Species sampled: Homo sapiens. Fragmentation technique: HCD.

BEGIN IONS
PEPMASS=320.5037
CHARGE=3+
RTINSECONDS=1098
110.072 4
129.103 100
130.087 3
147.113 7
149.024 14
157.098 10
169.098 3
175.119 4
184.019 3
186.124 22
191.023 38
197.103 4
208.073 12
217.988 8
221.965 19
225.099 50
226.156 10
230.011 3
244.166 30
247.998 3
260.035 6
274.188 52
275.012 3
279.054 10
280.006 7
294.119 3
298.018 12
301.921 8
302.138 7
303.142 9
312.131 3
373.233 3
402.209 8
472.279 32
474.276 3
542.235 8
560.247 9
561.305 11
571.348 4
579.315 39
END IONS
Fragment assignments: y1 +K (147.11); y2 +P (244.17); y5 +SFT (579.32); y7 2+ +SH (402.21); b2 +GV (157.10); y1-NH3 (130.09); y2-H2O (226.16); y4-H2O (474.28); y5-H2O (561.31); a2 (129.10); SHS-H2O internal (294.12); SHS internal (312.13); immonium H (110.07)
First choice: GVSHSFTPK - near certain, 98%
Mods: none
Backbone bonds with an ion: 4 of 8
Organism: Homo sapiens
Observed mass: 958.489 Da
Residues the ladder does not order: G1-V2, S3-H4, S5-T7